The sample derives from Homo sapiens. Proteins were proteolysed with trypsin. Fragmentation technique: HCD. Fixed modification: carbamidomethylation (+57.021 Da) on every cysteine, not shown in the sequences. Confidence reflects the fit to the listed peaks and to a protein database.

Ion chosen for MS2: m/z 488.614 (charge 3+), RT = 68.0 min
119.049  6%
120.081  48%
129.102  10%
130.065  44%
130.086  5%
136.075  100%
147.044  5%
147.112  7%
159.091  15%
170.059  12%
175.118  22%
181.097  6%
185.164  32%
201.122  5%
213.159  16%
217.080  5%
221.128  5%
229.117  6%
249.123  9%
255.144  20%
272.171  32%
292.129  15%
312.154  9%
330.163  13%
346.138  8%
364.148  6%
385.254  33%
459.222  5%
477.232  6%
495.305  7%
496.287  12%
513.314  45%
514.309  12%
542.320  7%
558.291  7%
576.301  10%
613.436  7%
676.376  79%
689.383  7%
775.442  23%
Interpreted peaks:
imm. F	120.081
imm. Y	136.075
y1	175.118
a2	185.164
int LD-28	201.122
b2	213.159
int DT	217.080
int TF-28	221.128
int LD	229.117
int TF	249.123
y2-17	255.144
y2	272.171
int YQ	292.129
int LDT-18	312.154
int LDT	330.163
int DTF-18	346.138
int DTF	364.148
y3	385.254
int LDTF	477.232
y4-18	495.305
y4-17	496.287
y4	513.314
b5	542.320
y5	676.376
b6	689.383
y6	775.442
First choice: IVLDTFVYQIPR
Probability correct: 99%
PTMs: none | Share of listed intensity explained: 79% | Bond coverage: 8 of 11 | Protein match: EF-hand calcium-binding domain-containing protein 6 (EFCAB6, Q5THR3) | Position in protein: 324-335 | Precursor neutral mass: 1462.820 Da | Order taken from the database: I1-V2, L3-T5